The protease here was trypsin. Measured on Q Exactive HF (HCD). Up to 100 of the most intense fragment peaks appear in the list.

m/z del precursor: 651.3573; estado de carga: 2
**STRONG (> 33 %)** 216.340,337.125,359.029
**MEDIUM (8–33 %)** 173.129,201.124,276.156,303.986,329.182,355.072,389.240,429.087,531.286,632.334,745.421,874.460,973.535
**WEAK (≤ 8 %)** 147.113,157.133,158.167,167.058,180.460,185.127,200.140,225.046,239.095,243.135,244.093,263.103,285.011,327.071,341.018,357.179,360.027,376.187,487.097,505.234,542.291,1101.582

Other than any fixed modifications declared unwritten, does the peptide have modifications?
None.

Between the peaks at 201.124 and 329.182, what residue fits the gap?
The gap is 128.058, which matches glutamine (Q), residue mass 128.059.

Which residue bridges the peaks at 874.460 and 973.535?
Here the gap is 99.075, a match for valine (V) with its residue mass of 99.068.

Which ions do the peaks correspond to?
{"y5": 531.29, "y6": 632.33, "y7": 745.42, "y8": 874.46, "y9": 973.54, "y10": 1101.58, "b2": 201.12, "b3": 329.18, "y10-H2O(2+)": 542.29, "a2": 173.13, "int QVE": 357.18}

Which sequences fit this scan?
SIQVEITPTASR - 0.99